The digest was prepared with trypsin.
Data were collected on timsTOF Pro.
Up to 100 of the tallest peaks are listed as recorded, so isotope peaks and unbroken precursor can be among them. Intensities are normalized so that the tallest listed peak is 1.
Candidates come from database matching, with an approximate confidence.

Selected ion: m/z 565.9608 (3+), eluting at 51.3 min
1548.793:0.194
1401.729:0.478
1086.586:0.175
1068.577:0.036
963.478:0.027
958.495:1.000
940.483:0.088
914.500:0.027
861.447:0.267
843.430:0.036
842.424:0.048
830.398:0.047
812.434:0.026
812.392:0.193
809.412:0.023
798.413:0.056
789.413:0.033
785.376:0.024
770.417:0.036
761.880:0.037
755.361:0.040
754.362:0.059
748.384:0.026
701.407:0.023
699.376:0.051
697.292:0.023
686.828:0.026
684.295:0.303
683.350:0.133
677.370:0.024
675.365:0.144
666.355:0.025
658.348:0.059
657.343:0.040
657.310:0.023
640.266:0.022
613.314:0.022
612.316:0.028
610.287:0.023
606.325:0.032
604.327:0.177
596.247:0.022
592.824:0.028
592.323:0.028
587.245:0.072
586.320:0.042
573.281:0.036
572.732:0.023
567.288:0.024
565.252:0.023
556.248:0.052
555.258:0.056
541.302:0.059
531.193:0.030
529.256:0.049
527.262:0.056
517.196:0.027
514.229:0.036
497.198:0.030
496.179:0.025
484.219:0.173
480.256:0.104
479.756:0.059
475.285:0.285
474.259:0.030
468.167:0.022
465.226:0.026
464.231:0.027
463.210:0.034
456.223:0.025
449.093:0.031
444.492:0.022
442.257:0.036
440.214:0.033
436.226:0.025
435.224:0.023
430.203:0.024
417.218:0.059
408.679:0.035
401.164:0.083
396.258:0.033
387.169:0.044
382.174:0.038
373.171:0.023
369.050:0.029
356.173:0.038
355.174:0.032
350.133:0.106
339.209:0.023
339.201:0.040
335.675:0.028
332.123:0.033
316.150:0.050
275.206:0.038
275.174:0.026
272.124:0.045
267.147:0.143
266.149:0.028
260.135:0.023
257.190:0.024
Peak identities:
267.147 a(2)
272.124 AEA internal
275.206 y(2)
316.150 SDL internal
332.123 FSD-H2O internal
350.133 FSD internal
355.174 PWA internal
382.174 b(3)
401.164 AEAE internal
475.285 y(4)
479.756 y(8) 2+
484.219 PWAE internal
497.198 b(4)
586.320 y(5)-H2O
604.327 y(5)
610.287 b(5)
657.343 y(6)-H2O
658.348 y(6)-NH3
675.365 y(6)
684.295 PWAEAE internal
861.447 y(7)
940.483 y(8)-H2O
958.495 y(8)
1068.577 y(9)-H2O
1086.586 y(9)
1401.729 y(12)
1548.793 y(13)
Best candidate: FFSDLKPWAEAEKK
Confidence in the match: 99%
Mods: none | Theoretical neutral mass: 1694.8668 Da | Precursor error: -3.7 ppm | Matched intensity: 60% | Cleavages seen: 11 of 13 | Observed mass: 1694.861 Da | Order not shown by the fragments: A11-E12